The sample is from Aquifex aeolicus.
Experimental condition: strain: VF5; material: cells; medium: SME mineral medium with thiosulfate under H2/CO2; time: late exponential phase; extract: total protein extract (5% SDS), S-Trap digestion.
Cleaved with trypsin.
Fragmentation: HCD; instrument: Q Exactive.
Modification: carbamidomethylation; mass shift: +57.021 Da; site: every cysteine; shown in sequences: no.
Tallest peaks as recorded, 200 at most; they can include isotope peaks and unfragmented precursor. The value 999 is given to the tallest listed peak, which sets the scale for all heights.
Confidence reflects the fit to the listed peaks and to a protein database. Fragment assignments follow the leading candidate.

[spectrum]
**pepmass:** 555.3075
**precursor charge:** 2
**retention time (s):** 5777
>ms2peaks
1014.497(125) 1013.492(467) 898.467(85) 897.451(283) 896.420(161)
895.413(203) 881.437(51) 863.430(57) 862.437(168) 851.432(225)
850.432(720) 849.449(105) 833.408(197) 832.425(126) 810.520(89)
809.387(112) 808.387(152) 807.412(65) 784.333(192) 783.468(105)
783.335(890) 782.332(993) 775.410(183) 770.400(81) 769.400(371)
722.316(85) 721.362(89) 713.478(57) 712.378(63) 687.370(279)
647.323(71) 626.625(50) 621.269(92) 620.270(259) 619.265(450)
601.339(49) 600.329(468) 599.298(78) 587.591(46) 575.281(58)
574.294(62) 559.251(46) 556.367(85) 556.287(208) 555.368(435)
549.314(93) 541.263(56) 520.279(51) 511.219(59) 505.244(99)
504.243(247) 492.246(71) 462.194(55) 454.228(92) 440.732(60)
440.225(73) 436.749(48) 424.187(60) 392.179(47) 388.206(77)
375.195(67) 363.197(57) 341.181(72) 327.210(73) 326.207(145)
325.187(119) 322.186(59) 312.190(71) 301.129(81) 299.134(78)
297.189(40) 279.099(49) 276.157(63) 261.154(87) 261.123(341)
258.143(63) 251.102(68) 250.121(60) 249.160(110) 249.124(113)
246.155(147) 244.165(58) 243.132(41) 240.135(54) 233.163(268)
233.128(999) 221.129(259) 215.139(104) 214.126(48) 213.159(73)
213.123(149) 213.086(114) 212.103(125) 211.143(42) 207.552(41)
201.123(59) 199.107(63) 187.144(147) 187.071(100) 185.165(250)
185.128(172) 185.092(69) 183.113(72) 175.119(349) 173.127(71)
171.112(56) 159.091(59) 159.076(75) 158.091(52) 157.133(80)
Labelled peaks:
m/z 175.119: y1
m/z 322.186: y2
m/z 599.298: y4
m/z 712.378: y5
m/z 769.400: y6
m/z 897.451: y7
m/z 213.159: b2
m/z 158.091: y1-NH3
m/z 185.165: a2
m/z 770.400: y6+i
Top candidate: VLQGINYFR, 90%
Calculated monoisotopic mass: 1108.6029 Da | Share of listed intensity explained: 10% | Cleavages seen: 6 of 8 | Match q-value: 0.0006 | Protein's organism: Aquifex aeolicus